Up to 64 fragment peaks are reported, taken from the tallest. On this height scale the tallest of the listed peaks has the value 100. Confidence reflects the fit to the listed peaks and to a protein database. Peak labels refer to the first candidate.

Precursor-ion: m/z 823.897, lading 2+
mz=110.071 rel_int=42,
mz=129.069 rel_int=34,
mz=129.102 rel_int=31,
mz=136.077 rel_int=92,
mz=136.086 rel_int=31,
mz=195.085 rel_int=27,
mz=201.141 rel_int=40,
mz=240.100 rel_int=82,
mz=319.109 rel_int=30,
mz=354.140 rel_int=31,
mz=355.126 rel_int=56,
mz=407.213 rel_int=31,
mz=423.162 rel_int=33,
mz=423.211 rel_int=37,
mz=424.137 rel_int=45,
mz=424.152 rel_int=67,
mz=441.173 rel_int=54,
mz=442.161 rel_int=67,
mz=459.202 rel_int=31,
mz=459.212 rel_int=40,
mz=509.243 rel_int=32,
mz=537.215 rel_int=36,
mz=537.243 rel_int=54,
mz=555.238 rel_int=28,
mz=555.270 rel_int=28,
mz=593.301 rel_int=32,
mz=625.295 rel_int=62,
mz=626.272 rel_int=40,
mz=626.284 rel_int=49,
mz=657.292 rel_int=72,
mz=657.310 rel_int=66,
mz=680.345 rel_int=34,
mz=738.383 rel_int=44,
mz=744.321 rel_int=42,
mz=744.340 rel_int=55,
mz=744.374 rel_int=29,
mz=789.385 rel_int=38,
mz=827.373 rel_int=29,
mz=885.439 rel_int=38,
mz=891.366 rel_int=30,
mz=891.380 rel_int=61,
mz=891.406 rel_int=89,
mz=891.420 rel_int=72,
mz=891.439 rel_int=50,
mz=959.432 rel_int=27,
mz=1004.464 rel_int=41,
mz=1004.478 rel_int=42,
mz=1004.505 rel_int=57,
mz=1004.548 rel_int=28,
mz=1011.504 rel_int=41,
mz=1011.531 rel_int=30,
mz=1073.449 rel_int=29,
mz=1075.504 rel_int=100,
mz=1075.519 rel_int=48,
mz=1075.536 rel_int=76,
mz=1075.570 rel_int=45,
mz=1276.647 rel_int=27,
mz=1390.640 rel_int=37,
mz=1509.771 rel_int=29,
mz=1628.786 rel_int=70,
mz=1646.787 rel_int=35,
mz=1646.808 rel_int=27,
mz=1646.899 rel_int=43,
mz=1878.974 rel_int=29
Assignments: y4 at 459.20; y6 +PT at 657.31; y7 +S at 744.34; y8 +F at 891.41; y9 +I at 1004.48; y10 +A at 1075.52; y13 +DSI at 1390.64; y6-CH4SO at 593.30; y10-CH4SO at 1011.53; b2-NH3 at 240.10; b3-H2O at 354.14; b3-NH3 at 355.13; b4-H2O at 441.17; b4-NH3 at 442.16; b5-NH3 at 555.24; b6-H2O at 625.30; b6-NH3 at 626.28; b7-H2O at 738.38; b8-H2O at 885.44; precursor at 1646.79; immonium H at 110.07
Top candidate: QQDSIAIFSPTHGM[+15.9949]V
Chance of being right: 0.99
Mods: oxidation on M14
Elemental formula: C71H111N19O24S
Bonds covered: 7 of 14
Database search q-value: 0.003

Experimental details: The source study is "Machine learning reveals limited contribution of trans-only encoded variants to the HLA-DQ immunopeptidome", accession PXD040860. Sample source (organism): Homo sapiens. Conditions of this sample: run type: fraction series; strain: IHW09072; material: HLA-homozygous B lymphoblastoid cells; medium: RPMI with 15% fetal bovine serum and sodium pyruvate; extract: HLA-DQ-bound peptides (SPVL3 antibody affinity eluate); fraction: RP-HPLC fraction 23. Protease digestion: not performed. MS used: TripleTOF 5600.